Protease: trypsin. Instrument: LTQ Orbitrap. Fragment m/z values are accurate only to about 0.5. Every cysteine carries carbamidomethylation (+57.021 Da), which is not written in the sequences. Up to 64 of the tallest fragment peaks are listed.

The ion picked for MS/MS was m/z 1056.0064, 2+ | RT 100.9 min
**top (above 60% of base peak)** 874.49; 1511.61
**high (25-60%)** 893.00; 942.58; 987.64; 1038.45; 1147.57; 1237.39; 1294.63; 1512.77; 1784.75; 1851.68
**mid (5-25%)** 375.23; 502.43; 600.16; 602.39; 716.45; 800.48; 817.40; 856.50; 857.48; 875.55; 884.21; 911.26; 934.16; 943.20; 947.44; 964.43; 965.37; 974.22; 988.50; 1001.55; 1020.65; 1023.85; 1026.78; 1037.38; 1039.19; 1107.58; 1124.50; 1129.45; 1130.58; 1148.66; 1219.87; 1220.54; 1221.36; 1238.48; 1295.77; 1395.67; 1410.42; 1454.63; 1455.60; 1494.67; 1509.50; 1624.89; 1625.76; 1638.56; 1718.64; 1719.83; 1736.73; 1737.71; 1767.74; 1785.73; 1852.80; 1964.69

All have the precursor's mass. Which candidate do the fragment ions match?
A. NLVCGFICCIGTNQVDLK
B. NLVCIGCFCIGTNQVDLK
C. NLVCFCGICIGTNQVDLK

B
Ion types: b and y; matched: 20 for A, 23 for B and 20 for C.

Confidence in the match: very strong
Fragment ions: 375.23 = y3, 600.16 = b5, 602.39 = y5, 716.45 = y6, 817.40 = y7 or b7, 856.50 = y8-H2O, 874.49 = y8, 875.55 = y8 isotope, 893.00 = y15++, 942.58 = y16++, 947.44 = b8-NH3, 964.43 = b8, 965.37 = b8 isotope, 987.64 = y9, 988.50 = y9 isotope, 1107.58 = b9-NH3, 1124.50 = b9, 1129.45 = y10-H2O, 1147.57 = y10, 1148.66 = y10 isotope, 1220.54 = b10-NH3, 1221.36 = b10-NH3 isotope, 1237.39 = b10, 1238.48 = b10 isotope, 1294.63 = y11, 1295.77 = y11 isotope, 1395.67 = b12, 1454.63 = y12, 1455.60 = y12 isotope, 1494.67 = y13-NH3, 1509.50 = b13, 1511.61 = y13, 1512.77 = y13 isotope, 1624.89 = y14, 1625.76 = y14 isotope, 1718.64 = b15-H2O, 1719.83 = b15-NH3, 1736.73 = b15, 1737.71 = b15 isotope, 1767.74 = y15-NH3, 1784.75 = y15, 1785.73 = y15 isotope, 1851.68 = b16, 1852.80 = b16 isotope, 1964.69 = b17